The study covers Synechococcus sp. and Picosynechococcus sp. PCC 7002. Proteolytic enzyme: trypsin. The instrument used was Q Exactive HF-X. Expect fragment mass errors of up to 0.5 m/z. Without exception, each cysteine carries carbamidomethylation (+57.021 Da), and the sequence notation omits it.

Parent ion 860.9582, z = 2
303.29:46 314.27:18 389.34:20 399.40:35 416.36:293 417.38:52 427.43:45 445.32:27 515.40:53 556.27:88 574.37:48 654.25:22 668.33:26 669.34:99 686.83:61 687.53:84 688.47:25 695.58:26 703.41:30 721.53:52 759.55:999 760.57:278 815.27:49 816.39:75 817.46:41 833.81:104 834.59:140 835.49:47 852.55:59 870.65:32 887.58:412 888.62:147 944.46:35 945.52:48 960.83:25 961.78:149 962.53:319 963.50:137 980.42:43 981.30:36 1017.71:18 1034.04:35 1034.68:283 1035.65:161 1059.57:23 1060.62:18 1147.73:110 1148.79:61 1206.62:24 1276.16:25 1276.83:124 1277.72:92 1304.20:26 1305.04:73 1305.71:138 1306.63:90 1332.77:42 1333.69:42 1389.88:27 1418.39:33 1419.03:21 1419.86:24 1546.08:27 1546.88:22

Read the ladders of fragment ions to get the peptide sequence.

At charge 2+, a precursor m/z of 860.9582 gives a neutral mass of 1719.902 Da.

From the C-terminus, the y series, with water plus one proton (19.018) as its origin:
y2 303.29: +284.27 = possibly F + H, or H + M(+15.99), or K/Q + R (order not shown)
y3 416.36: +113.07 = L/I
y4 515.40: +99.04 = V
y6 759.55: +244.15 = possibly D + E, or F + P, or L/I + M, or M(+15.99) + P (order not shown)
y7 887.58: +128.03 = K/Q
y8 1034.68: +147.10 = F
y9 1147.73: +113.05 = L/I
y10 1276.83: +129.10 = E
y11 1389.88: +113.05 = L/I
What remains between the final y ion and the whole peptide (MH+)? 331.03 = a gap that this step does not resolve

b ladder (N-terminus first), start = proton (1.007):
b(n) 445.32: +444.31 = a gap that this step does not resolve
b(n) 574.37: +129.05 = E
b(n) 687.53: +113.16 = L/I
b(n) 834.59: +147.06 = F
b(n) 962.53: +127.94 = K/Q
b(n) 1059.57: +97.04 = P
b(n) 1206.62: +147.05 = F
b(n) 1305.71: +99.09 = V
b(n) 1546.88: +241.17 = possibly K/Q + L/I (order not shown)
MH+ minus water minus the last b ion: 156.02 = R

Joining the ladders at b 1546.88 and y 303.29: 128.25 = K/Q

So far the sequence reads [331.03]LELF(K/Q)PFVL(K/Q)R, with masses in place of the unread parts. Any L could be I.

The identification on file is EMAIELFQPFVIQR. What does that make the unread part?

- EMA: calculated 331.120, observed 331.03
The peptide's calculated mass is 1719.902 Da.

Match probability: 0.99
Fragment ions: 303.29 is y2; 416.36 is y3; 515.40 is y4; 759.55 is y6; 887.58 is y7; 1034.68 is y8; 1147.73 is y9; 1276.83 is y10; 1389.88 is y11; 695.58 is y11(2+); 445.32 is b4; 574.37 is b5; 687.53 is b6; 834.59 is b7; 962.53 is b8; 1059.57 is b9; 1206.62 is b10; 1305.71 is b11; 1546.88 is b13; 399.40 is y3-17; 870.65 is y7-17; 1017.71 is y8-17; 314.27 is b3-18; 427.43 is b4-18; 556.27 is b5-18; 669.34 is b6-18; 816.39 is b7-18; 944.46 is b8-18; 945.52 is b8-17; 688.47 is b6 13C; 760.57 is y6 13C; 817.46 is b7-18 13C; 835.49 is b7 13C; 888.62 is y7 13C; 963.50 is b8 13C; 1035.65 is y8 13C; 1060.62 is b9 13C; 1148.79 is y9 13C; 1277.72 is y10 13C; 1306.63 is b11 13C